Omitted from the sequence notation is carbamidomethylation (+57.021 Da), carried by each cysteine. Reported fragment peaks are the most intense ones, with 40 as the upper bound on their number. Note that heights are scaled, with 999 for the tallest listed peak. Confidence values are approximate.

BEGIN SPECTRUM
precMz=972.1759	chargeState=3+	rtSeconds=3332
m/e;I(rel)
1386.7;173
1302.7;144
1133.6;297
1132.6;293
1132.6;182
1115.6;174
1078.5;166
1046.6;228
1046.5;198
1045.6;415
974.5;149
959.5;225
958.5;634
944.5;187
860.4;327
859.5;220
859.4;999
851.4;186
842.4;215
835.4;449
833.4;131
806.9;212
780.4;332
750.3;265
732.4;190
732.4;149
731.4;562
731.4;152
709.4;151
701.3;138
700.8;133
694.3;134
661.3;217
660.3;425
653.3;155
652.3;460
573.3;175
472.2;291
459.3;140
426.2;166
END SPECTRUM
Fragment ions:
459.3: y4+
573.3: y5+
660.3: y6+
731.4: y7+
859.4: y8+
958.5: y9+
1045.6: y10+
1132.6: y11+
1302.7: y13+
652.3: b5+
780.4: b6+
851.4: b7+
426.2: b7++
1386.7: b12+
750.3: b13++
806.9: b14++
835.4: b15++
842.4: y8-NH3+
1115.6: y11-NH3+
833.4: b7-H2O+
653.3: b5+ iso1
661.3: y6+ iso1
732.4: y7+ iso1
959.5: y9+ iso1
1046.5: y10+ iso1
Peptide matches:
1. LEVFYQAYDTVGLIGLSSVQASNAQLK: very strong
PTMs: none
Monoisotopic mass: 2913.5124 Da
Precursor mass error: -2.2 ppm
Explained intensity: 72%
Protein: Ubiquinol-cytochrome-c reductase complex core protein 2, mitochondrial (P43265)
Order not shown by the fragments: L1-Y5, Y8-G12, A24-K27

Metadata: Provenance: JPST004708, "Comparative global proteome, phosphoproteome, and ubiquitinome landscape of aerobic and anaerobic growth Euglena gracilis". The analysed material came from Euglena gracilis. Sample conditions: strain: NIES-48; material: cells; treatment: aerobic; medium: nitrogen-free modified Cramer-Myers medium pH 3.5; extract: K-epsilon-GG ubiquitin remnant peptide enrichment; method: timsTOF HT, 60 min gradient, DDA. Digestion protease: trypsin. Low-resolution MS/MS; allow 0.5 m/z on fragment masses.